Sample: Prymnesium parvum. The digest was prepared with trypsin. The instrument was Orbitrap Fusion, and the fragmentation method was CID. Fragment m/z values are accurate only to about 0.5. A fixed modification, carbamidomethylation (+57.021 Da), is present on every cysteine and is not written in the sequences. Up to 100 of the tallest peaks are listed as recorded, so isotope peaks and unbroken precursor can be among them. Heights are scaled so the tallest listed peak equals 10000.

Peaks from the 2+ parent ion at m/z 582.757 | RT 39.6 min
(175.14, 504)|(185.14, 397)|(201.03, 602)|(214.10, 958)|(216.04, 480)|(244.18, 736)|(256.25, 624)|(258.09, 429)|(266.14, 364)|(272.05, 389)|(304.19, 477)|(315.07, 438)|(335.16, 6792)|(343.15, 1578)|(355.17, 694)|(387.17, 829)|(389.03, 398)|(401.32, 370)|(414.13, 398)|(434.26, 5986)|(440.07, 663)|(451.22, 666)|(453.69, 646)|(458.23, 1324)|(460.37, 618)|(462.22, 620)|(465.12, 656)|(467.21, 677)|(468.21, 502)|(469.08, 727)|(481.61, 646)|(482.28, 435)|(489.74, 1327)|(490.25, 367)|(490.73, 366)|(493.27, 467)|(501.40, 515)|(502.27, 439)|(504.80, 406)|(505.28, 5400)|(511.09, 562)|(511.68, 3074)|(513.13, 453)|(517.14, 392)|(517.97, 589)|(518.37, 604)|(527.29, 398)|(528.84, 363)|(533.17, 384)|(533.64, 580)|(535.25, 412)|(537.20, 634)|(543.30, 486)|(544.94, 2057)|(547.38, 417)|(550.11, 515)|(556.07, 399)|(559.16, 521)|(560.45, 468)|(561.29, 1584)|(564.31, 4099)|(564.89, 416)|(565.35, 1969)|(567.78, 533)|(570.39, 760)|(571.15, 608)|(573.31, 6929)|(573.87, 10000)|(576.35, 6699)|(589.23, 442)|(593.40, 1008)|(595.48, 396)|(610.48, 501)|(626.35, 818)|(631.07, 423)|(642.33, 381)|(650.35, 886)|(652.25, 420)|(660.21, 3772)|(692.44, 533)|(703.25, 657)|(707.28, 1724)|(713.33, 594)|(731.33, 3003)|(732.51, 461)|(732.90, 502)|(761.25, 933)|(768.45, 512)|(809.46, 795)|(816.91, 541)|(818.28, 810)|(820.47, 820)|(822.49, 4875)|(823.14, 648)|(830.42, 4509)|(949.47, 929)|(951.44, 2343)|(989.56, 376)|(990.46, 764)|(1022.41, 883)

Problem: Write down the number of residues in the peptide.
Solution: Residue count: 11.

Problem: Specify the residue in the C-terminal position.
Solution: Arginine (R).

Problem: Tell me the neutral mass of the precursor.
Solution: The calculation (m/z − 1.00728) × 2 returns 1163.499 Da.

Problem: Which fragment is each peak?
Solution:
573.87: p-H2O++
335.16: y2+
576.35: y5+
434.26: y3+
505.28: y4+
822.49: y7+
830.42: b9+
660.21: b7+
511.68: y9++
731.33: b8+
951.44: y8+
707.28: y6+
561.29: a6+
343.15: b4+
458.23: b5+
214.10: b3+
1022.41: y9+
990.46: b10+
713.33: b8-H2O+
175.14: y1+
732.51: b8+ 13C
589.23: b6+
642.33: b7-H2O+

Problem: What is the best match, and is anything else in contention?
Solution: AAAEDMAAVCR (99%)

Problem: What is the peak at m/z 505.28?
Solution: The ion y4+ gives the peak at m/z 505.28; it corresponds to the last 4 residues (AVCR), charge 1+.